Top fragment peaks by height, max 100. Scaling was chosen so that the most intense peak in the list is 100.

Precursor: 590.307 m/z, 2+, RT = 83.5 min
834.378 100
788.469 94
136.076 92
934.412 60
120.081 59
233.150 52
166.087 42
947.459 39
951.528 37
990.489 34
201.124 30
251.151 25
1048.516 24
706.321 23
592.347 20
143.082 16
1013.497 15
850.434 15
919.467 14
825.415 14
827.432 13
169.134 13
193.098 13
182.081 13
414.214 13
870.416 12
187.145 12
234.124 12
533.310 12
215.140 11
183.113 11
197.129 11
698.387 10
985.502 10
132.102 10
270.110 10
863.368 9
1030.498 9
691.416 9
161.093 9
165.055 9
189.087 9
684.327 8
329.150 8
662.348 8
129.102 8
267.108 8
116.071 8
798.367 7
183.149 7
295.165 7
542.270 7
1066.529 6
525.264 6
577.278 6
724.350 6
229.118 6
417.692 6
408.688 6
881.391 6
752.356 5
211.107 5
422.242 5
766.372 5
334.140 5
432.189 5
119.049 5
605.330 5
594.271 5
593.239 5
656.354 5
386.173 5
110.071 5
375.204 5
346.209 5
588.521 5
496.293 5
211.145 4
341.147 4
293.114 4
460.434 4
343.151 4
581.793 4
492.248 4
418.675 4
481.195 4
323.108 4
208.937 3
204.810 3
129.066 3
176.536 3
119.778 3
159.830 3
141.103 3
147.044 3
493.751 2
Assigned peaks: {"132.102": "y1", "233.150": "y2", "1066.529": "y8", "251.151": "b2", "414.214": "b3", "577.278": "b4", "706.321": "b5", "834.378": "b6", "417.692": "b6(2+)", "947.459": "b7", "1048.516": "b8", "215.140": "y2-H2O", "408.688": "b6-H2O(2+)", "1030.498": "b8-H2O", "919.467": "a7", "581.793": "parent-NH3(2+)", "593.239": "HYYE internal", "110.071": "imm(H)", "136.076": "imm(Y)"}
Potential peptides:
1. IHYYEQITL (confident)
Modifications: none
Intensity explained: 34%
Bonds covered: 8 of 8
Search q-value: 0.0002
Protein match: CMP-N-acetylneuraminate-beta-galactosamide-alpha-2,3-sialyltransferase 4 (ST3GAL4, Q11206)
Residues: 293-301
Organism: Homo sapiens
Residues whose order the peaks leave open: none
Probable second peptide in the scan: STYEKALGYF (2+, m/z 589.79): y1 166.087, b2 189.087, y2 329.150, y3 386.173, b4 481.195, y6 698.387, y7 827.432, b8 850.434, y8 990.489, b9 1013.497

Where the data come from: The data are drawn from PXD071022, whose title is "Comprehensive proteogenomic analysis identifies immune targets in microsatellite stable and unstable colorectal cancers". The sample derives from Homo sapiens. Recorded for this sample: material: primary tumor tissue (colon); clinical group: colorectal adenocarcinoma; extract: HLA class I peptides (W6/32 immunoprecipitation). The peptides were analyzed without enzymatic digestion. MS/MS acquired on Orbitrap Ascend.